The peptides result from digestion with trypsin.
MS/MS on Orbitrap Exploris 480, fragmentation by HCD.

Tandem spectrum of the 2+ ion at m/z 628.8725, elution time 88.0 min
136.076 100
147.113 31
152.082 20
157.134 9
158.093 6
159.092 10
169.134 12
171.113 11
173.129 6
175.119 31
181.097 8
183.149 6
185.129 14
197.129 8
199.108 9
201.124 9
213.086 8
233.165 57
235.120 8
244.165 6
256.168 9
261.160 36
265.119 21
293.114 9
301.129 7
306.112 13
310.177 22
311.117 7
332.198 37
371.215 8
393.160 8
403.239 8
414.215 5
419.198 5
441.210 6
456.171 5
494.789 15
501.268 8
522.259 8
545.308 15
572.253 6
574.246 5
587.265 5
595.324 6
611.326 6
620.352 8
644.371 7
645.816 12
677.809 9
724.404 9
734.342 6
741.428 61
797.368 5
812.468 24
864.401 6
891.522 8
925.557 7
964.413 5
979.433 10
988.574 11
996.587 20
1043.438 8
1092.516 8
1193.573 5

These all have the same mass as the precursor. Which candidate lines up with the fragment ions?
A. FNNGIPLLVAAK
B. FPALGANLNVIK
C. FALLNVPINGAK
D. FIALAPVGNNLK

Answer: D (FIALAPVGNNLK).

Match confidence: confident, 99%
Peak assignments: 147.113 y1, 233.165 a2, 256.168 int(ALA), 261.160 b2, 332.198 b3, 371.215 y7^2, 545.308 y5, 595.324 int(PVGNNL), 620.352 precursor-NH3^2, 644.371 y6, 724.404 y7-NH3, 741.428 y7, 812.468 y8, 925.557 y9, 996.587 y10